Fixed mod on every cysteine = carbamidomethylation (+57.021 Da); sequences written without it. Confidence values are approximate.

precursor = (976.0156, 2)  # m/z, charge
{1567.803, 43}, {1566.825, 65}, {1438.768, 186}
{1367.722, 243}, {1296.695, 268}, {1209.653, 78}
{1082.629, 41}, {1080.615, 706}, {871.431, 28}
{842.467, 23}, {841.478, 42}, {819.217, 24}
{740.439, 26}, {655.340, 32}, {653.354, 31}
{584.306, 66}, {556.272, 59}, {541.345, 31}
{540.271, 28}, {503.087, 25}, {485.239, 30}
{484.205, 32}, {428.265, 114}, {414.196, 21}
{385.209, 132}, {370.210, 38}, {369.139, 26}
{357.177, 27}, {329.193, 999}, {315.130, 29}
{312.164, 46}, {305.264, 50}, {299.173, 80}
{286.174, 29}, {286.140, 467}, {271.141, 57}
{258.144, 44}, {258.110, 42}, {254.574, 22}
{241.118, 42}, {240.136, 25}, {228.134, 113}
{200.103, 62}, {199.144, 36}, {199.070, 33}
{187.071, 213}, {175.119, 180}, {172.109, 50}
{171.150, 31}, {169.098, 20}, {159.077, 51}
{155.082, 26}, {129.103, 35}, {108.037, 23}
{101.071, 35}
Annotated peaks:
* 101.071 = immonium Q
* 155.082 = int(PG)
* 159.077 = a2
* 169.098 = int(PA)
* 171.150 = int(VV-28)
* 172.109 = int(QA-28)
* 175.119 = y1
* 187.071 = b2
* 199.144 = int(VV)
* 200.103 = int(QA)
* 228.134 = int(VQ)
* 240.136 = int(PAA)
* 258.144 = a3
* 271.141 = int(QAA)
* 286.140 = b3
* 299.173 = int(VQA)
* 312.164 = y3-17
* 329.193 = y3
* 370.210 = int(VQAA)
* 385.209 = b4
* 428.265 = y4
* 541.345 = y5
* 584.306 = b6
* 655.340 = b7
* 740.439 = y7
* 841.478 = y8
* 1080.615 = y11
* 1209.653 = y12
* 1296.695 = y13
* 1367.722 = y14
* 1438.768 = y15
* 1566.825 = y16
Sequence: DAVVQAASEPAATQALVPGR, 0.99
Modifications: none; Molecular formula: C83H139N25O29; Calculated mass: 1950.0171 Da; Stretches of unproven order: D1-A2, P10-A12, Q14-A15, P18-G19

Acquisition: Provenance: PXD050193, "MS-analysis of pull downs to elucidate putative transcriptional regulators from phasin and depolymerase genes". The material is from Cupriavidus necator H16. The sample: strain: Re2058/pCB113 (derived from H16); material: promoter pull-down eluate from crude protein extract; medium: mineral salts medium with canola oil and urea; treatment: promoter DNA pull-down. Digestion: trypsin. Data were collected on Q Exactive HF. Peaks come from MaxQuant's processed lists, in which most multiply charged fragments are given as 1+.